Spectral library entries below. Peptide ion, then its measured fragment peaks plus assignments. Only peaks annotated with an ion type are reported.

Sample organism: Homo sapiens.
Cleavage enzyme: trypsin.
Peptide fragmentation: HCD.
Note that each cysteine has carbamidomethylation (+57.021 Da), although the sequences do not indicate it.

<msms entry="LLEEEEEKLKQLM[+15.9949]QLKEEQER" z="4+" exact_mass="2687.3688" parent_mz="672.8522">
<productMz>102.0551 175.1186 199.1801 215.1389 227.1749 231.0968 241.0811 243.1337 259.0928 457.2440 649.3491 690.3052 692.3624 692.6984 724.3591 735.3802 778.3922 788.4099 818.3992 821.4056 844.9553 859.0999 908.9980 931.4744 1038.0320 1059.5359 1102.5640</productMz>
<y>5 10 81 7 33 7 6 10 11 5 5 14 5 8 7 19 32 15 18 100 11 40 10 7 6 8 5</y>
<ann>"immonium E" "y1" "a2" "internal-LE-CO" "b2" "internal-EE-CO" "internal-EE-H2O" "internal-LE" "internal-EE" "b11+++" "y15+++" "y5" "y16+++" "y16+++ M+1" "y11++" "y17+++" "y18+++" "y12++" "y6" "y19+++" "y13++" "y20+++" "y14++" "y7" "y16++" "y8" "y17++"</ann>
</msms>
Probability correct: 99%

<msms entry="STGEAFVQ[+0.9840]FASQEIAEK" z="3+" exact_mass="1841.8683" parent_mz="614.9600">
<productMz>101.0715 102.0553 120.0810 129.1025 130.0864 147.1129 157.1337 159.0766 161.0921 173.0929 185.1286 187.0716 189.0868 191.1180 201.0879 201.1236 216.0981 219.1132 229.1190 258.1087 258.1447 276.1550 345.1393 347.1942 428.1767 446.1896 460.2775 575.2453 589.3213 593.2537 700.3538 717.3755 804.4099 821.3785 875.4482 1022.5162 1151.5535</productMz>
<y>5 16 100 8 6 12 10 4 7 5 8 6 7 6 7 9 6 7 7 10 4 5 5 12 4 3 7 4 10 5 4 5 24 6 13 9 6</y>
<ann>"immonium Q" "immonium E" "immonium F" "y1-H2O" "y1-NH3" "y1" "internal-IA-CO" "internal-TG" "a2" "internal-EA-CO" "internal-IA" "internal-GE" "b2" "internal-AF-CO" "internal-EA" "internal-VQ[+0.9840]-CO" "internal-SQ" "internal-AF" "internal-VQ[+0.9840]" "internal-QE" "y2-H2O" "y2" "internal-SQE" "y3" "b5-H2O" "b5" "y4" "b6-H2O" "y5" "b6" "y6-NH3" "y6" "y7" "b8" "y8" "y9" "y10"</ann>
</msms>
Probability correct: 98%